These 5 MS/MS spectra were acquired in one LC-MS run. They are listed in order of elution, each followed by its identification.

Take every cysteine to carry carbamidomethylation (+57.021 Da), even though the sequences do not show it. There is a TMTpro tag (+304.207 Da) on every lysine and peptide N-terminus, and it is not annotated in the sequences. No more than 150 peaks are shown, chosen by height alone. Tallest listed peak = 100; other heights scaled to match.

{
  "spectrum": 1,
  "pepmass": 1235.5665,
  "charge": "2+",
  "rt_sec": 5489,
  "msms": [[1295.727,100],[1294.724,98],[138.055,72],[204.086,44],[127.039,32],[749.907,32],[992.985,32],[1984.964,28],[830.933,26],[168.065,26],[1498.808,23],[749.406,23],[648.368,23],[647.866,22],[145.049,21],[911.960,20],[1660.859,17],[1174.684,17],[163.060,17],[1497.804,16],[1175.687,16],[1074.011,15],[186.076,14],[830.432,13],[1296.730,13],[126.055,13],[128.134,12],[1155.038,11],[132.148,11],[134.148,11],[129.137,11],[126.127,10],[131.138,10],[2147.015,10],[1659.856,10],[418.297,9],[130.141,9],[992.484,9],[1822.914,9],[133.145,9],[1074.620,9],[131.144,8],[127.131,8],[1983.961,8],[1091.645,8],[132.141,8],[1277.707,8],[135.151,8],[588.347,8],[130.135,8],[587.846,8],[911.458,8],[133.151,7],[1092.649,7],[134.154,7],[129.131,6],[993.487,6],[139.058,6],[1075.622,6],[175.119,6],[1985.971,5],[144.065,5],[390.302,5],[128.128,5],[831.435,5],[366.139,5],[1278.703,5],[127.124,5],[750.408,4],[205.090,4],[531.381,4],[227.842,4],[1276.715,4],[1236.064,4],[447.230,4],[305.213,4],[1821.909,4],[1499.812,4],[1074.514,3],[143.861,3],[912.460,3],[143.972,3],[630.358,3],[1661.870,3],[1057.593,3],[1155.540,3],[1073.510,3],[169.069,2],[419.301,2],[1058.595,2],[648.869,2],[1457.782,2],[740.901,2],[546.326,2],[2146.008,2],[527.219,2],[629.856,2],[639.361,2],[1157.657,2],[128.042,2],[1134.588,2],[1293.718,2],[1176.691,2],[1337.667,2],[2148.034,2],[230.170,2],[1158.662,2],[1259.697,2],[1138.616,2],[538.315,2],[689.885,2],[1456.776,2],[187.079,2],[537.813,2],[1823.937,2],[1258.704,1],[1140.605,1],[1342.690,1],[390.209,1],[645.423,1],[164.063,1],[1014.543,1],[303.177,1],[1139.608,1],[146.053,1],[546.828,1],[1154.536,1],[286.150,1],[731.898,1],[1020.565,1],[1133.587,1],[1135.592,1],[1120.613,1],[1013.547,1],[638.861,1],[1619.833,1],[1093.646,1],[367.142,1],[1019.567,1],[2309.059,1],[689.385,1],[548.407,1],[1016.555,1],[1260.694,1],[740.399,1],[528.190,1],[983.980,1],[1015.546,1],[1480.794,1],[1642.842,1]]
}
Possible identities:
#1 LLN[+1378.4757]GSQR	90%
Modified residues: an N-glycan of composition HexNAc2Hex6 on N3 | Protein match: Prolyl 3-hydroxylase 1 (P3H1, Q32P28) | Residues: 465-471 | Protein's organism: Homo sapiens
Annotation:
ion	m/z
reporter ion	126.13
reporter ion	127.12
reporter ion	127.13
reporter ion	128.13
reporter ion	128.13
reporter ion	129.13
reporter ion	129.14
reporter ion	130.14
reporter ion	130.14
reporter ion	131.14
reporter ion	131.14
reporter ion	132.14
reporter ion	132.15
reporter ion	133.15
reporter ion	133.15
reporter ion	134.15
reporter ion	134.15
reporter ion	135.15
oxonium HexNAc fragment	138.06
oxonium HexNAc fragment M+1	139.06
oxonium HexNAc fragment	144.07
oxonium HexNAc-2H2O	168.07
oxonium HexNAc-2H2O M+1	169.07
y1	175.12
oxonium HexNAc-H2O	186.08
oxonium HexNAc-H2O M+1	187.08
oxonium HexNAc	204.09
oxonium HexNAc M+1	205.09
y2-NH3	286.15
y2	303.18
cleaved tag	305.21
oxonium HexHexNAc	366.14
oxonium HexHexNAc M+1	367.14
y3	390.21
a1	390.30
b1	418.30
b1 M+1	419.30
y4	447.23
b2	531.38
Y0^2	546.33
Y0^2 M+1	546.83
b3	645.42
Y1^2	647.87
Y1^2 M+1	648.37
Y1^2 M+2	648.87
Y2^2	749.41
Y2^2 M+1	749.91
Y2^2 M+2	750.41
Y3^2	830.43
Y3^2 M+1	830.93
Y3^2 M+2	831.44
Y4^2	911.46
Y5^2	992.48
Y0	1091.65
Y0 M+1	1092.65
Y0 M+2	1093.65
Y1	1294.72
Y1 M+1	1295.73
Y1 M+2	1296.73
Y2	1497.80
Y2 M+1	1498.81
Y2 M+2	1499.81
Y3	1659.86
Y3 M+1	1660.86
Y3 M+2	1661.87
Y4	1821.91
Y5	1983.96

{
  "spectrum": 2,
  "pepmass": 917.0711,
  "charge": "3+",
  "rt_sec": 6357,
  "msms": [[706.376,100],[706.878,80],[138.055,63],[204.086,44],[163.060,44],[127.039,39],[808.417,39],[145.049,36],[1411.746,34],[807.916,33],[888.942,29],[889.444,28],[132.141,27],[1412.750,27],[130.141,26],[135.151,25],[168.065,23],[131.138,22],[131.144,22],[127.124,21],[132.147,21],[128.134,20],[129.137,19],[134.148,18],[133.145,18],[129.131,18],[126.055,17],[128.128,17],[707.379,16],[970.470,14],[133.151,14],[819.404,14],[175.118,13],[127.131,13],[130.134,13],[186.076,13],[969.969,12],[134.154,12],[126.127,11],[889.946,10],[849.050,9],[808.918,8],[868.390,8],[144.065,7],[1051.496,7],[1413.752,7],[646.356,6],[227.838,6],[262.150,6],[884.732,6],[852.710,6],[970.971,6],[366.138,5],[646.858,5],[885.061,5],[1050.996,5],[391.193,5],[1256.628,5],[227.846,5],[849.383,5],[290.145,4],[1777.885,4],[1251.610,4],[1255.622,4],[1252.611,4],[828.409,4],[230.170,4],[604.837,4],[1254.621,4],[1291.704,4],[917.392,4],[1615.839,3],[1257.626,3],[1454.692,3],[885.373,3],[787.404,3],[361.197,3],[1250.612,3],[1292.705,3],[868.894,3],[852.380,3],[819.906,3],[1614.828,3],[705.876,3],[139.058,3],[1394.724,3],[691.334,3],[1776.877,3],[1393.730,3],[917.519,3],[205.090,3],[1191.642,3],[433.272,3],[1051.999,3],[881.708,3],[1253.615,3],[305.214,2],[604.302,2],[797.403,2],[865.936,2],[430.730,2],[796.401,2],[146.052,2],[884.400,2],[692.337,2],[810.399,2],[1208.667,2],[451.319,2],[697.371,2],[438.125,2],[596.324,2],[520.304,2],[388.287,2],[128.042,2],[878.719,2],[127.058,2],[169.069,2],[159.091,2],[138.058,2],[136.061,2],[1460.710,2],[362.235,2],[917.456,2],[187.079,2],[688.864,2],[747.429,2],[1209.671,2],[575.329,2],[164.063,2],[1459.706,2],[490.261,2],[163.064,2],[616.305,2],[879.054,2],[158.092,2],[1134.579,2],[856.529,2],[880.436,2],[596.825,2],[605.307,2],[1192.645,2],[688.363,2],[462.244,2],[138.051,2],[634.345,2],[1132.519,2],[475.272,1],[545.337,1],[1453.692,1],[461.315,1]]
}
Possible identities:
#1 GASN[+1540.5285]LTWR	90%
Modified residues: an N-glycan of composition HexNAc2Hex7 on N4 | Protein match: N-acetylglucosamine-6-sulfatase (GNS, P15586) | Residues: 402-409 | Protein's organism: Homo sapiens
Annotation:
ion	m/z
reporter ion	126.13
reporter ion	127.12
reporter ion	127.13
reporter ion	128.13
reporter ion	128.13
reporter ion	129.13
reporter ion	129.14
reporter ion	130.13
reporter ion	130.14
reporter ion	131.14
reporter ion	131.14
reporter ion	132.14
reporter ion	132.15
reporter ion	133.15
reporter ion	133.15
reporter ion	134.15
reporter ion	134.15
reporter ion	135.15
oxonium HexNAc fragment	138.06
oxonium HexNAc fragment M+1	139.06
oxonium HexNAc fragment	144.07
y1-NH3	158.09
imm. W	159.09
oxonium HexNAc-2H2O	168.07
oxonium HexNAc-2H2O M+1	169.07
y1	175.12
oxonium HexNAc-H2O	186.08
oxonium HexNAc-H2O M+1	187.08
oxonium HexNAc	204.09
oxonium HexNAc M+1	205.09
cleaved tag	305.21
y2	361.20
b1	362.24
oxonium HexHexNAc	366.14
b2	433.27
y3	462.24
b3	520.30
y4	575.33
Y0^2	604.84
b4	634.35
Y1^2	706.38
Y1^2 M+1	706.88
Y1^2 M+2	707.38
b5	747.43
Y2^2	807.92
Y2^2 M+1	808.42
Y2^2 M+2	808.92
Y3^2	888.94
Y3^2 M+1	889.44
Y3^2 M+2	889.95
Y4^2	969.97
Y4^2 M+1	970.47
Y4^2 M+2	970.97
Y5^2	1051.00
Y5^2 M+1	1051.50
Y5^2 M+2	1052.00
Y0	1208.67
Y0 M+1	1209.67
Y1	1411.75
Y1 M+1	1412.75
Y1 M+2	1413.75
Y2	1614.83
Y2 M+1	1615.84
Y3	1776.88
Y3 M+1	1777.89

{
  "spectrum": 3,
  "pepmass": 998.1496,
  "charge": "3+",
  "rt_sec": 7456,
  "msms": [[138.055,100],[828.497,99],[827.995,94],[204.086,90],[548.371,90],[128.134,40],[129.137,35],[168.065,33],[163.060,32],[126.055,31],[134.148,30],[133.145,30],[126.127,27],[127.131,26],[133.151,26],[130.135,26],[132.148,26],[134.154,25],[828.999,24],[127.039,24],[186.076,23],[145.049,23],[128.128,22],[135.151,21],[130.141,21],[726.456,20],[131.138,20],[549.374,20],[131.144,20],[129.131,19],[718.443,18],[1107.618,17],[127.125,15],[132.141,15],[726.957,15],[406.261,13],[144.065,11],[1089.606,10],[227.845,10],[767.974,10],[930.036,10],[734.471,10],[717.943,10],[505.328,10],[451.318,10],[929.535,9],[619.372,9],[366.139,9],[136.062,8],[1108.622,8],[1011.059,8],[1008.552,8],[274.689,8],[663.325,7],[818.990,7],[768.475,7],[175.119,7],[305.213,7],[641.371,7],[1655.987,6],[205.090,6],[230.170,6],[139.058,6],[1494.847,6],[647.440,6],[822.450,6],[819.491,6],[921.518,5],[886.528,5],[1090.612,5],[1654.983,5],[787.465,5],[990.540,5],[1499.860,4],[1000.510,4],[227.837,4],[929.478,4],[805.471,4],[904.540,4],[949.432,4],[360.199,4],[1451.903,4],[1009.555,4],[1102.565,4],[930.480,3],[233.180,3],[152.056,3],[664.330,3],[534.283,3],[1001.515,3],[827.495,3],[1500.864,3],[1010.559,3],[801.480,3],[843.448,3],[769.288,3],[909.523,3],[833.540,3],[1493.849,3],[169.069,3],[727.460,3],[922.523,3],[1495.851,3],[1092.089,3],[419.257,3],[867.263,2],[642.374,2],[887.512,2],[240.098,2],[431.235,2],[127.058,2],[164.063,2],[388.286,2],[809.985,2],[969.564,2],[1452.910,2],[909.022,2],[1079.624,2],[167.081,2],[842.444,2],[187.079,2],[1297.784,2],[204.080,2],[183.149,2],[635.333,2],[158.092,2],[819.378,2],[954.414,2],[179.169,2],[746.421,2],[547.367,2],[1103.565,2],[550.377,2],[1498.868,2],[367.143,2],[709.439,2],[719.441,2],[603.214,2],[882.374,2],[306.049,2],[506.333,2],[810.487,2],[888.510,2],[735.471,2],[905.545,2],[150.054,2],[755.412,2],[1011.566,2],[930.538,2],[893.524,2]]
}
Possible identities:
#1 TVN[+1540.5285]VSVPK	90%
Modified residues: an N-glycan of composition HexNAc2Hex7 on N3 | Protein match: Lipid scramblase CLPTM1L (CLPTM1L, Q96KA5) | Residues: 89-96 | Protein's organism: Homo sapiens
Annotation:
ion	m/z
reporter ion	126.13
reporter ion	127.13
reporter ion	127.13
reporter ion	128.13
reporter ion	128.13
reporter ion	129.13
reporter ion	129.14
reporter ion	130.14
reporter ion	130.14
reporter ion	131.14
reporter ion	131.14
reporter ion	132.14
reporter ion	132.15
reporter ion	133.15
reporter ion	133.15
reporter ion	134.15
reporter ion	134.15
reporter ion	135.15
oxonium HexNAc fragment	138.06
oxonium HexNAc fragment M+1	139.06
oxonium HexNAc fragment	144.07
oxonium HexNAc-2H2O	168.07
oxonium HexNAc-2H2O M+1	169.07
oxonium HexNAc-H2O	186.08
oxonium HexNAc-H2O M+1	187.08
oxonium HexNAc	204.09
oxonium HexNAc M+1	205.09
y2^2	274.69
cleaved tag	305.21
oxonium HexHexNAc	366.14
oxonium HexHexNAc M+1	367.14
b1	406.26
y1	451.32
b2	505.33
b2 M+1	506.33
y2	548.37
y2 M+1	549.37
y2 M+2	550.38
b3	619.37
y3	647.44
b4	718.44
b4 M+1	719.44
Y0^2	726.46
Y0^2 M+1	726.96
Y0^2 M+2	727.46
y4	734.47
y4 M+1	735.47
b5-H2O	787.47
b5	805.47
Y1^2	828.00
Y1^2 M+1	828.50
Y1^2 M+2	829.00
y5	833.54
b6-H2O	886.53
b6-NH3	887.51
b6-NH3 M+1	888.51
b6	904.54
b6 M+1	905.55
Y2^2	929.54
Y2^2 M+1	930.04
Y2^2 M+2	930.54
Y0	1451.90
Y0 M+1	1452.91
Y1	1654.98
Y1 M+1	1655.99

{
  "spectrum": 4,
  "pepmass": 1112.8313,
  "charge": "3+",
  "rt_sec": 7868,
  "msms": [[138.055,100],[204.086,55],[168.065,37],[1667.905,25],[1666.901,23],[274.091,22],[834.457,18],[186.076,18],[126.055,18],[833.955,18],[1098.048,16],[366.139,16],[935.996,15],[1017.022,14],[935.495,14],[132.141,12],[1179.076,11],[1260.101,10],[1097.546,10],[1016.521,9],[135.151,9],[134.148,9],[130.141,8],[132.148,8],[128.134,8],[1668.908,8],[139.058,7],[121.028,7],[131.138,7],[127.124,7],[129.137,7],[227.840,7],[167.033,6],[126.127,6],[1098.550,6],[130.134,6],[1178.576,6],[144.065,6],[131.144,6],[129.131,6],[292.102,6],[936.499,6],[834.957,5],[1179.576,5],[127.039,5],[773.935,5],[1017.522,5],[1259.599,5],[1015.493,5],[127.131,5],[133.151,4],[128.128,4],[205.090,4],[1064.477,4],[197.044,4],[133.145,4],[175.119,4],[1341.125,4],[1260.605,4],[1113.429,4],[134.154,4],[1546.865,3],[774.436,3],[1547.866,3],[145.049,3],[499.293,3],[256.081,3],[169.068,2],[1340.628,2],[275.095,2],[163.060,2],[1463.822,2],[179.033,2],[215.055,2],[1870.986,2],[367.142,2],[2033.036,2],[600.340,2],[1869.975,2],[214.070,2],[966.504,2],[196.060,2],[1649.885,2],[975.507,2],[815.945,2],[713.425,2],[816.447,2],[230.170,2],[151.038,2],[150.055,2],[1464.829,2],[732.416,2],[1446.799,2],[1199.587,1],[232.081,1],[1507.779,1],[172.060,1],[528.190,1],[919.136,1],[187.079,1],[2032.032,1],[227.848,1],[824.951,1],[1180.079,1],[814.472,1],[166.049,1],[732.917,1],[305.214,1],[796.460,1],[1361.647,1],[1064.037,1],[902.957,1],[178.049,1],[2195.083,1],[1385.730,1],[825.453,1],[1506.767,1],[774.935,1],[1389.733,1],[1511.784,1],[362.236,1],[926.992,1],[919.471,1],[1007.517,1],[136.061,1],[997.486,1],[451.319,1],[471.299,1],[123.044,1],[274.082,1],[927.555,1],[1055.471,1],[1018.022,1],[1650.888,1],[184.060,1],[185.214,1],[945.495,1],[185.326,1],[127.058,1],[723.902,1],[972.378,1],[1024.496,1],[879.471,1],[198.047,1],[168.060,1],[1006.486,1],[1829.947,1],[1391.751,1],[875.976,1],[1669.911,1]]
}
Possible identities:
#1 GHTLTLN[+1872.6505]FTR	90%
Modified residues: an N-glycan of composition HexNAc3Hex6NeuAc1 on N7 | Protein match: Lysosome-associated membrane glycoprotein 1 (LAMP1, P11279) | Residues: 97-106 | Protein's organism: Homo sapiens
Annotation:
ion	m/z
reporter ion	126.13
reporter ion	127.12
reporter ion	127.13
reporter ion	128.13
reporter ion	128.13
reporter ion	129.13
reporter ion	129.14
reporter ion	130.13
reporter ion	130.14
reporter ion	131.14
reporter ion	131.14
reporter ion	132.14
reporter ion	132.15
reporter ion	133.15
reporter ion	133.15
reporter ion	134.15
reporter ion	134.15
reporter ion	135.15
oxonium HexNAc fragment	138.06
oxonium HexNAc fragment M+1	139.06
oxonium HexNAc fragment	144.07
oxonium HexNAc-2H2O	168.07
oxonium HexNAc-2H2O M+1	169.07
y1	175.12
oxonium HexNAc-H2O	186.08
oxonium HexNAc-H2O M+1	187.08
oxonium HexNAc	204.09
oxonium HexNAc M+1	205.09
oxonium NeuAc-H2O	274.09
oxonium NeuAc-H2O M+1	275.10
oxonium NeuAc	292.10
cleaved tag	305.21
oxonium HexHexNAc	366.14
oxonium HexHexNAc M+1	367.14
b2	499.29
oxonium Hex2HexNAc	528.19
b3	600.34
b4	713.43
Y0^2	732.42
Y0^2 M+1	732.92
b5-H2O	796.46
b5	814.47
Y1^2	833.96
Y1^2 M+1	834.46
Y1^2 M+2	834.96
Y2^2	935.50
Y2^2 M+1	936.00
Y2^2 M+2	936.50
Y3^2	1016.52
Y3^2 M+1	1017.02
Y3^2 M+2	1017.52
Y3^2 M+3	1018.02
Y4^2	1097.55
Y4^2 M+1	1098.05
Y4^2 M+2	1098.55
Y5^2	1178.58
Y5^2 M+1	1179.08
Y5^2 M+2	1179.58
Y5^2 M+3	1180.08
Y0	1463.82
Y0 M+1	1464.83
Y1	1666.90
Y1 M+1	1667.91
Y1 M+2	1668.91
Y1 M+3	1669.91
Y2	1869.98
Y2 M+1	1870.99
Y3	2032.03
Y3 M+1	2033.04

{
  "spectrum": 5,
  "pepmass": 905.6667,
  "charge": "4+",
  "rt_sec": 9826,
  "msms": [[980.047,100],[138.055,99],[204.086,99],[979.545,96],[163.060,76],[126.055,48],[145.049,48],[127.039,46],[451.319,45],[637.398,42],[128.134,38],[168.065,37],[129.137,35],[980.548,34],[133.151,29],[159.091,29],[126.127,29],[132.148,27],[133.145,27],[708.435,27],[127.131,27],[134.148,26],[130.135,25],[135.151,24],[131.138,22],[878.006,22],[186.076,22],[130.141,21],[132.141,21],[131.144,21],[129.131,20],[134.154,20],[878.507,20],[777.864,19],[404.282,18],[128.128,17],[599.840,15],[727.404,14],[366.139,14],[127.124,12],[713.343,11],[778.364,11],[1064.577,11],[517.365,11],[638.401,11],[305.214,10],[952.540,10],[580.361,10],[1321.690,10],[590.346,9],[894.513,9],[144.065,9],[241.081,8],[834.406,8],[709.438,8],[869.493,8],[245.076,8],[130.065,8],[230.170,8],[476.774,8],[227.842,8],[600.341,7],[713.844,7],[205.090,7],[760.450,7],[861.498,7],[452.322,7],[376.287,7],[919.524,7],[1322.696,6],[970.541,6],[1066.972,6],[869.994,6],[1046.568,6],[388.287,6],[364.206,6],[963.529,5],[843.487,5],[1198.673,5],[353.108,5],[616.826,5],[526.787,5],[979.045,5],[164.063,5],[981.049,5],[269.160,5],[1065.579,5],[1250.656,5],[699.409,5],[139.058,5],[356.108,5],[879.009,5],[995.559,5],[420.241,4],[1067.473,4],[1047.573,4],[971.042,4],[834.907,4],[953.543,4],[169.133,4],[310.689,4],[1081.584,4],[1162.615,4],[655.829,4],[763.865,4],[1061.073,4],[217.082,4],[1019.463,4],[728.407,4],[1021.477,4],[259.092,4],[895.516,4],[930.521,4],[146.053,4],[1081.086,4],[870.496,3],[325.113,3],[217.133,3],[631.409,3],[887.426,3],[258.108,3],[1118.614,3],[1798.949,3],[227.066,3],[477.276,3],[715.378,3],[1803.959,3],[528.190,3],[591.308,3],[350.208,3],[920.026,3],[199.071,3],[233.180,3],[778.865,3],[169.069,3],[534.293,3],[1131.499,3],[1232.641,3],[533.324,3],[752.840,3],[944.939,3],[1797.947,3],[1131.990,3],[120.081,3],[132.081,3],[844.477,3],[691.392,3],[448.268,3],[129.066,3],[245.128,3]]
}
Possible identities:
#1 VIN[+1864.6342]ETWAWK	90%
Modified residues: an N-glycan of composition HexNAc2Hex9 on N3 | Protein match: Hypoxia up-regulated protein 1 (HYOU1, Q9Y4L1) | Residues: 860-868 | Protein's organism: Homo sapiens
Annotation:
ion	m/z
reporter ion	126.13
reporter ion	127.12
reporter ion	127.13
reporter ion	128.13
reporter ion	128.13
reporter ion	129.13
reporter ion	129.14
reporter ion	130.14
reporter ion	130.14
reporter ion	131.14
reporter ion	131.14
reporter ion	132.14
reporter ion	132.15
reporter ion	133.15
reporter ion	133.15
reporter ion	134.15
reporter ion	134.15
reporter ion	135.15
oxonium HexNAc fragment	138.06
oxonium HexNAc fragment M+1	139.06
oxonium HexNAc fragment	144.07
imm. W	159.09
oxonium HexNAc-2H2O	168.07
oxonium HexNAc-2H2O M+1	169.07
oxonium HexNAc-H2O	186.08
oxonium HexNAc	204.09
oxonium HexNAc M+1	205.09
cleaved tag	305.21
y2-NH3^2	310.69
oxonium HexHexNAc	366.14
a1	376.29
b1	404.28
y1	451.32
y1 M+1	452.32
b2	517.37
oxonium Hex2HexNAc	528.19
b3	631.41
y2	637.40
y2 M+1	638.40
y3	708.44
y3 M+1	709.44
b4	760.45
b5-H2O	843.49
b5-NH3	844.48
b5	861.50
Y0^2	878.01
Y0^2 M+1	878.51
Y0^2 M+2	879.01
y4	894.51
y4 M+1	895.52
Y1^2	979.55
Y1^2 M+1	980.05
Y1^2 M+2	980.55
Y1^2 M+3	981.05
y5	995.56
Y2^2	1081.09
Y2^2 M+1	1081.58
b7	1118.61

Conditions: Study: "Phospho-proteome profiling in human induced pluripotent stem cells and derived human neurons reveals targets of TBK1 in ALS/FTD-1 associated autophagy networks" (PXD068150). The sample was prepared from Homo sapiens. The sample: method: TMTpro 18-plex, Orbitrap HCD MS2. Protease used: trypsin. Fragmentation used: HCD.